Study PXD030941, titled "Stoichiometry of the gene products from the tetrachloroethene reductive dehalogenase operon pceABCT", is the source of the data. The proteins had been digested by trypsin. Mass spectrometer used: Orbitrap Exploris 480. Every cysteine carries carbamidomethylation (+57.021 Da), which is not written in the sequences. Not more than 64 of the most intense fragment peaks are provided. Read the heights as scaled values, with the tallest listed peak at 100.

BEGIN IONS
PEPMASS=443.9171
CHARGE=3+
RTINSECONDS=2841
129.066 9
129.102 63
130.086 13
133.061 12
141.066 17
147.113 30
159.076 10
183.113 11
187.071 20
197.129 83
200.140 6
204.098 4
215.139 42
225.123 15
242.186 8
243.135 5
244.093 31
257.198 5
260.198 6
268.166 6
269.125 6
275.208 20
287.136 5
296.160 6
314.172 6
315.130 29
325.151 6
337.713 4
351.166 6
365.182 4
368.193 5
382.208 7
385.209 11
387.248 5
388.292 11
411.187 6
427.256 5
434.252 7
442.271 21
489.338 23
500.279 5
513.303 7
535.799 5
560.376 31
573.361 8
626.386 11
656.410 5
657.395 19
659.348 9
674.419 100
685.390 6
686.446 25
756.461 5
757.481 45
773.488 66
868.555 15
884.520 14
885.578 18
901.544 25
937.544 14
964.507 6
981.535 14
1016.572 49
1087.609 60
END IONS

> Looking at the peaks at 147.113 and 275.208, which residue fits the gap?
The separation is 128.095, consistent with lysine (K) at residue mass 128.095.

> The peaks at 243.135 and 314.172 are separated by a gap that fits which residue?
The difference is 71.037, which corresponds to alanine (A), residue mass 71.037.

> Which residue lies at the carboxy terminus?
Residue: lysine (K).

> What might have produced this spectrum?
ELADQVNATLKK, very strong

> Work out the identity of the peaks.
[(674.419, "y6+"), (773.488, "y7+"), (129.102, "y1-H2O+"), (1087.609, "y10+"), (1016.572, "y9+"), (215.139, "a2+"), (244.093, "int DQ"), (560.376, "y5+"), (147.113, "y1+"), (315.130, "int ADQ"), (901.544, "y8+"), (489.338, "y4+"), (442.271, "y8-H2O++"), (187.071, "int AD"), (275.208, "y2+"), (657.395, "y6-NH3+"), (225.123, "b2-H2O+"), (884.520, "y8-NH3+"), (130.086, "y1-NH3+"), (388.292, "y3+"), (159.076, "int AD-CO"), (242.186, "int LK"), (314.172, "b3+"), (296.160, "b3-H2O+"), (269.125, "int NAT-H2O"), (411.187, "b4-H2O+"), (756.461, "y7-NH3+"), (500.279, "y9-NH3++"), (287.136, "int NAT"), (243.135, "b2+"), (656.410, "y6-H2O+"), (535.799, "y10-NH3++"), (257.198, "y2-H2O+"), (387.248, "y7++"), (337.713, "y6++")]
Likely also present: KAIAEILK, 2+, precursor 443.29. Ions: b2+ 200.140, y2+ 260.198, b5+ 513.303, y5+ 573.361, b6+ 626.386, y6+ 686.446, y7+ 757.481